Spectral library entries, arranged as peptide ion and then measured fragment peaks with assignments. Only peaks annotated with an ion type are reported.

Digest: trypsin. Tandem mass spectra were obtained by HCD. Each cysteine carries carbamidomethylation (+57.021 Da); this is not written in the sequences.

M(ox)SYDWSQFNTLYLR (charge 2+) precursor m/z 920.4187
<peaks>
1606.7607:10 y12 M+1
1605.7650:9 y12
1442.7026:28 y11
1327.6776:49 y10
1141.6003:100 y9
1124.5665:9 y9-NH3
1054.5664:34 y8
926.5089:36 y7
779.4388:29 y6
665.3984:19 y5
564.3480:6 y4
513.1647:32 b4
495.1538:6 b4-H2O
451.2664:45 y3
398.1385:32 b3
380.1277:5 b3-H2O
334.1405:9 b3-CH4SO
288.2027:24 y2
279.0984:6 int. YD
235.0747:56 b2
207.0799:21 a2
175.1192:47 y1
171.0766:5 b2-CH4SO
159.0919:26 W immonium
136.0758:48 Y immonium
120.0813:30 F immonium
</peaks>
Reliability: confident

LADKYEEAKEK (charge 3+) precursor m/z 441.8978
<peaks>
1024.5299:2 y8
896.4379:24 y7
878.4217:2 y7-H2O
733.3749:17 y6
715.3600:5 y6-H2O
605.8019:6 y10^2
604.3314:5 y5
586.3197:2 y5-H2O
570.2824:2 y9^2
512.7703:5 y8^2
504.2610:16 y8-NH3^2
493.1929:2 int. YEEA
478.2302:6 int. ADKY
475.2890:8 y4
458.2248:5 int. EEAK
422.1561:2 int. YEE
407.1923:2 int. DKY
404.2502:5 y3
276.1561:8 y2
258.1430:10 y2-H2O
185.1288:3 b2
157.1339:15 a2
147.1130:17 y1
136.0759:6 Y immonium
130.0866:15 y1-NH3
129.1026:100 y1-H2O
102.0555:2 E immonium
</peaks>
Reliability: confident

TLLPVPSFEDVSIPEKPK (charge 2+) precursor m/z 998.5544
<peaks>
1668.8810:25 y15
1472.7642:62 y13
897.5397:7 y8
834.9466:6 y15^2
798.4702:8 y7
736.8857:54 y13^2
675.2964:8 int. PSFEDV
598.3561:70 y5
576.2294:18 int. PSFED
425.2761:22 b4
355.1979:18 int. PEK
328.2233:27 b3
310.2125:7 b3-H2O
294.1805:5 int. PVP
244.1660:19 y2
227.1030:17 int. PE
215.1392:100 b2
211.1442:19 int. LP
199.1078:5 int. PE-CO
197.1288:22 b2-H2O
187.1441:50 a2
129.1026:22 y1-H2O
120.0812:29 F immonium
</peaks>
Reliability: confident